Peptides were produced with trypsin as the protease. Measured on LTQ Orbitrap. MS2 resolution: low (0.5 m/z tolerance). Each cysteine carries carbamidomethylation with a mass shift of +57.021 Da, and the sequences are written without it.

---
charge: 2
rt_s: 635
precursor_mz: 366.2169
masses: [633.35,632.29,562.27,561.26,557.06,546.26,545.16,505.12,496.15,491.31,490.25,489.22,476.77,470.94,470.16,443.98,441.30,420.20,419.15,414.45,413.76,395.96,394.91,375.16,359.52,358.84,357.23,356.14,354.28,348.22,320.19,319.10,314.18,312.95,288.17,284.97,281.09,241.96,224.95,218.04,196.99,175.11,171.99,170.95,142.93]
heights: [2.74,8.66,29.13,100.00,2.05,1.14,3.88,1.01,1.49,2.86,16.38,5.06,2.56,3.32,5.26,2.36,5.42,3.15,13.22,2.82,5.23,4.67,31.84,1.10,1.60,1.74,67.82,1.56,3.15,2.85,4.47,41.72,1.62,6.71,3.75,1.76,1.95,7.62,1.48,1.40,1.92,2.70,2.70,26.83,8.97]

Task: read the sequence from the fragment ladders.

The precursor's neutral mass is 730.419 Da, given m/z 366.2169 and charge 2+.

y series, read from the C-terminus, starting from water plus a proton (19.018):
y1 175.11: +156.09 = R
y2 288.17: +113.06 = L/I
y3 419.15: +130.98 = M
y4 490.25: +71.10 = A
y5 561.26: +71.01 = A
y6 632.29: +71.03 = A
Difference between MH+ and the last y ion: 99.14 = V

The b ladder begins at 1.007 (a proton) and is read from the N-terminus:
b2 170.95: +169.94 = perhaps A + V, or G + L/I (order unknown)
b3 241.96: +71.01 = A

The match is VAAAMLR (calculated mass 730.416 Da). The ladders do not distinguish L from I.

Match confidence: secure
What each peak is: 142.93 (a2), 170.95 (b2), 175.11 (y1), 241.96 (b3), 288.17 (y2), 357.23 (prec-H2O²⁺), 419.15 (y3), 420.20 (y3 13C), 490.25 (y4), 491.31 (y4 13C), 561.26 (y5), 562.27 (y5 13C), 632.29 (y6), 633.35 (y6 13C)